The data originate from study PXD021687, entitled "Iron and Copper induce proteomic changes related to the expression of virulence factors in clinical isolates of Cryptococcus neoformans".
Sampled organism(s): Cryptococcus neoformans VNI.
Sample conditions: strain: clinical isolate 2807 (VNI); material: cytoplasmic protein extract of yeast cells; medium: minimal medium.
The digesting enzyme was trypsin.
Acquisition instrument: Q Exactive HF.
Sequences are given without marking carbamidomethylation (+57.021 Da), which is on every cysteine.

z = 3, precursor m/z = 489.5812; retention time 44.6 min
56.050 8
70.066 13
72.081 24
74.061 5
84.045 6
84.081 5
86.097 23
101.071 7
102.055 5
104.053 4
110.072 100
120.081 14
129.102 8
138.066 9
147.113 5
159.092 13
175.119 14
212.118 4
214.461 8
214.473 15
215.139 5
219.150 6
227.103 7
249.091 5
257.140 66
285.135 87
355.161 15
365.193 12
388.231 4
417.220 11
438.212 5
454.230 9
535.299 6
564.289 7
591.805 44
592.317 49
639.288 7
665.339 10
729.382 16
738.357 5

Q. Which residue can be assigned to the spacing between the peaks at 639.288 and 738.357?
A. The gap amounts to 99.069; the matching residue is valine (V) at residue mass 99.068.

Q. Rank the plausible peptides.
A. HFPEQVHGFAAAR
Probability: 0.99

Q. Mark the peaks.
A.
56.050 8 unknown
70.066 13 immonium P
72.081 24 immonium V
74.061 5 unknown
84.045 6 immonium E-H2O
84.081 5 unknown
86.097 23 unknown
101.071 7 immonium Q
102.055 5 immonium E
104.053 4 unknown
110.072 100 immonium H
120.081 14 immonium F
129.102 8 unknown
138.066 9 unknown
147.113 5 unknown
159.092 13 unknown
175.119 14 y1
212.118 4 unknown
214.461 8 unknown
214.473 15 unknown
215.139 5 unknown
219.150 6 unknown
227.103 7 int(PE)
249.091 5 unknown
257.140 66 a2
285.135 87 b2
355.161 15 int(PEQ)
365.193 12 y7²⁺
388.231 4 y4
417.220 11 unknown
438.212 5 b7²⁺
454.230 9 int(PEQV)
535.299 6 y5
564.289 7 unknown
591.805 44 y11²⁺
592.317 49 y6
639.288 7 b5
665.339 10 y12²⁺
729.382 16 y7
738.357 5 b6

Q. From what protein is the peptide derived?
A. Dienelactone hydrolase domain-containing protein (CNAG_05638, J9W219), residues 200 to 212.

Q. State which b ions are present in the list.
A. b2, b5, b6 and b7.

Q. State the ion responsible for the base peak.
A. That's immonium H at m/z 110.072, in other words the immonium ion of histidine.